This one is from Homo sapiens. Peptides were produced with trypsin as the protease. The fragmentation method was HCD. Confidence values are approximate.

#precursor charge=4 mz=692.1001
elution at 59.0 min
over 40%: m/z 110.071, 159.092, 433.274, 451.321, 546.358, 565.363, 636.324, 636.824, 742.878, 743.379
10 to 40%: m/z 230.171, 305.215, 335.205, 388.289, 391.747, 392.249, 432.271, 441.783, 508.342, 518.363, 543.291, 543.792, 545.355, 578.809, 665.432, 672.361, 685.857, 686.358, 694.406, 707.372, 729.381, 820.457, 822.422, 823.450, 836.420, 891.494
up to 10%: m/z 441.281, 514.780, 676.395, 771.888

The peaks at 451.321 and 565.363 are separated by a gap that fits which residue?
For a gap of 114.042, the match is asparagine (N), with residue mass 114.043.

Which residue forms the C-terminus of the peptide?
Lysine, i.e. K.

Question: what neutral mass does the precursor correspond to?
In daltons, 2764.371, from (m/z − 1.00728) × 4.

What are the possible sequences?
[TMTpro]-MAEALAHGADVNWANSEENK[TMTpro] - 99%

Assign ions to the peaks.
451.321 y1, 565.363 y2, 694.406 y3, 823.450 y4, 707.372 b4, 820.457 b5, 891.494 b6, 514.780 b7++, 543.291 b8++, 578.809 b9++, 685.857 b11++, 742.878 b12++, 676.395 y3-H2O, 110.071 immonium H, 159.092 immonium W, 305.215 intact tag, 543.792 b8++ iso1, 686.358 b11++ iso1, 743.379 b12++ iso1

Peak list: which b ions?
b4, b5, b6, b7, b8, b9, b11 and b12.

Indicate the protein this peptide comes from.
Arf-GAP with coiled-coil, ANK repeat and PH domain-containing protein 2 (ACAP2, Q15057), residues 622 to 641.